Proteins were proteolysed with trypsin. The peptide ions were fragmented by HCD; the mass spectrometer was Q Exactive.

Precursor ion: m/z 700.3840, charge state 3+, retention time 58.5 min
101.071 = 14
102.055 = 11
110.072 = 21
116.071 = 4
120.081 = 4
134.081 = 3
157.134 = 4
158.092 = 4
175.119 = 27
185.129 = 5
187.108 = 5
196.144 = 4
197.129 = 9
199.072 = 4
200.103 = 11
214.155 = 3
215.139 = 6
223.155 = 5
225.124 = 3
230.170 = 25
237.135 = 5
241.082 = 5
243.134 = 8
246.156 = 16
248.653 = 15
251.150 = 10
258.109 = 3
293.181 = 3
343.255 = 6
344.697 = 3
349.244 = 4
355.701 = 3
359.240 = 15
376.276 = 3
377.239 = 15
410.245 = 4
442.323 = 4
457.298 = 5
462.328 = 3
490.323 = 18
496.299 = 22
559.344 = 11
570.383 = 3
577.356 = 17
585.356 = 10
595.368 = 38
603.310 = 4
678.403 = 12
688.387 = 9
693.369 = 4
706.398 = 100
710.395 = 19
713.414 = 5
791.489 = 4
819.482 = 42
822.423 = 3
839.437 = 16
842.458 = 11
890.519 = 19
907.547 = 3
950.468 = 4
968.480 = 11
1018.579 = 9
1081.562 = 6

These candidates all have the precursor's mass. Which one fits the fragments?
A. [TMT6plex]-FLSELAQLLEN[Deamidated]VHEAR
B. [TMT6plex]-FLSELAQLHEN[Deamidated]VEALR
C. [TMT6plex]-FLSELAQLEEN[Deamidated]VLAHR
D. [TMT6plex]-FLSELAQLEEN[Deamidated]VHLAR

Answer: D
Matching b and y ions: 11 for A, 11 for B, 16 for C and 18 for D.

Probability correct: 98%
Explained peaks: 175.119 = y1+ +R, 246.156 = y2+ +A, 359.240 = y3+ +L, 496.299 = y4+ +H, 248.653 = y4++, 595.368 = y5+ +V, 710.395 = y6+ +N[Deamidated], 355.701 = y6++, 839.437 = y7+ +E, 968.480 = y8+ +E, 1081.562 = y9+ +L, 377.239 = b1+ +[TMT6plex]-F, 490.323 = b2+ +L, 577.356 = b3+ +S, 706.398 = b4+ +E, 819.482 = b5+ +L, 890.519 = b6+ +A, 1018.579 = b7+ +Q, 158.092 = y1-NH3+, 693.369 = y6-NH3+, 950.468 = y8-H2O+, 559.344 = b3-H2O+, 688.387 = b4-H2O+, 349.244 = a1+, 462.328 = a2+, 678.403 = a4+, 791.489 = a5+, 157.134 = LA-CO internal, 185.129 = LA internal, 200.103 = AQ internal, 215.139 = EL-CO internal, 223.155 = HL-CO internal, 225.124 = EL-H2O internal, 237.135 = VH internal, 243.134 = EL internal, 251.150 = HL internal, 101.071 = imm(Q), 102.055 = imm(E), 110.072 = imm(H), 120.081 = imm(F), 230.170 = whole tag